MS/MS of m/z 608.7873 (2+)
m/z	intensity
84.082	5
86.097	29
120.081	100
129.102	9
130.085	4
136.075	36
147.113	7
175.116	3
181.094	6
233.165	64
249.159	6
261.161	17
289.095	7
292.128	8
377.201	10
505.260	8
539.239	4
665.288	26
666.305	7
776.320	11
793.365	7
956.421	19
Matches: {"FLYQC(+57.02)QTEK": "secure, 99%"}
Monoisotopic mass: 1215.5594 Da; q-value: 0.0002; From protein: DUF4231 domain-containing protein (SP_1926, A0A0H2URJ8); Position in protein: 105-113; Protein's organism: Streptococcus pneumoniae; Observed mass: 1215.560 Da
Marked peaks:
y1	147.113
y3	377.201
y4	505.260
y5	665.288
y6	793.365
y7	956.421
b2	261.161
y1-H2O	129.102
y1-NH3	130.085
y6-NH3	776.320
a2	233.165
int QC(+57.02)	289.095
int YQ	292.128
K-NH3 immonium	84.082
L/I immonium	86.097
F immonium	120.081
Y immonium	136.075

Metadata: Organism of origin: Streptococcus pneumoniae TIGR4. The sample: strain: TIGR4; material: purified 70S ribosome; genotype: wild type; extract: in-gel trypsin digest, three gel slices. Digestion protease: trypsin. MS used: Q Exactive HF.